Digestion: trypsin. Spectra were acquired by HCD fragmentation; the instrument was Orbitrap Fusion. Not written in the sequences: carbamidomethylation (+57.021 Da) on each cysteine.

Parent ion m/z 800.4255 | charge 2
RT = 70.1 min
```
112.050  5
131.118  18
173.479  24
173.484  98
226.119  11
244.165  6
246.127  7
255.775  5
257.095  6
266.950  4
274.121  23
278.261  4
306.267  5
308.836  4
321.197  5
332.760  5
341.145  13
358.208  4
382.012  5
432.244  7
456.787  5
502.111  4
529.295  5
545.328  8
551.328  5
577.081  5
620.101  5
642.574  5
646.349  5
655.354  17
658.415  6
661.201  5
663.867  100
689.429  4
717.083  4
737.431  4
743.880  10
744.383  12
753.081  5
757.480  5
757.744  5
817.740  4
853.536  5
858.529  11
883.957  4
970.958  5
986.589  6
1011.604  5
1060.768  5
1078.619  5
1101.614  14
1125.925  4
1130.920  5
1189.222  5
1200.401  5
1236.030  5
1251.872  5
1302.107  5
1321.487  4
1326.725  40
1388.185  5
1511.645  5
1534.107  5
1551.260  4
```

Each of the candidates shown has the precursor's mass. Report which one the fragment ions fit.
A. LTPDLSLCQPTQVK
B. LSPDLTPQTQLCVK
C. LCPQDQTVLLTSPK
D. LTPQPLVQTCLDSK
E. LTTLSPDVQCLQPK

C

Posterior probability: 0.99
Interpreted peaks: int PQ (226.12) | y2+ (244.17) | a2+ (246.13) | b2+ (274.12) | int PQD (341.15) | y4+ (432.24) | y5+ (545.33) | y12-NH3++ (655.35) | y6+ (658.42) | y12++ (663.87) | y13++ (743.88) | y13++ isotope (744.38) | y7+ (757.48) | y8+ (858.53) | y9+ (986.59) | y10+ (1101.61) | y12+ (1326.73)